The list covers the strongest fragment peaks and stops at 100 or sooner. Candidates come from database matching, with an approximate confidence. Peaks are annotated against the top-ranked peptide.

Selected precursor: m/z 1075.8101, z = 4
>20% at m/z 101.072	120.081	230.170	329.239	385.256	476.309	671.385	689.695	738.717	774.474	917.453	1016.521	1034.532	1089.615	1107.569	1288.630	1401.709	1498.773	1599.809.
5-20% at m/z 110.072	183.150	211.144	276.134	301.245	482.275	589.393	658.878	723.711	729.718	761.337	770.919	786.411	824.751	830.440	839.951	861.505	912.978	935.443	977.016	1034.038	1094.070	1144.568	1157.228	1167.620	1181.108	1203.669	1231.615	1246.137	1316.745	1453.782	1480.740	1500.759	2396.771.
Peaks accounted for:
- imm Q, 101.072
- imm H, 110.072
- imm F, 120.081
- internal PL-CO, 183.150
- internal PL, 211.144
- tag ion, 230.170
- internal FQ, 276.134
- a1, 301.245
- b1, 329.239
- y3, 385.256
- b2, 476.309
- y4-NH3, 482.275
- b3, 589.393
- y6, 671.385
- b16³⁺, 689.695
- b17³⁺, 738.717
- b12²⁺, 770.919
- b5, 774.474
- y7, 786.411
- b6, 861.505
- b14²⁺, 912.978
- y8, 917.453
- b15²⁺, 977.016
- y9, 1016.521
- b16²⁺, 1034.038
- b8, 1089.615
- b17²⁺, 1107.569
- y10, 1144.568
- b18²⁺, 1181.108
- b9, 1203.669
- y11, 1231.615
- y12, 1288.630
- b10, 1316.745
- y13, 1401.709
- y14, 1498.773
- y15, 1599.809
Assignment: [TMT6plex]-VFLGQSIDNLHSHFQNFFQVITPLGSQVMDATNPIR 99%
Modified residues: a TMT 6/10/11-plex tag on the N-terminus
Formula: C192[13C]4H300N51[15N]O55S
Calculated monoisotopic mass: 4299.2102 Da
Share of listed intensity explained: 81%
Bond coverage: 25 of 35
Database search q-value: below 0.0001
Taxon: Danio rerio
Neutral mass: 4299.211 Da

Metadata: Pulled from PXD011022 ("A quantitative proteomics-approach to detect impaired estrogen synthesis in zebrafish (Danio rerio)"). The sample comes from Danio rerio. Digest: trypsin. Instrument of acquisition: Q Exactive.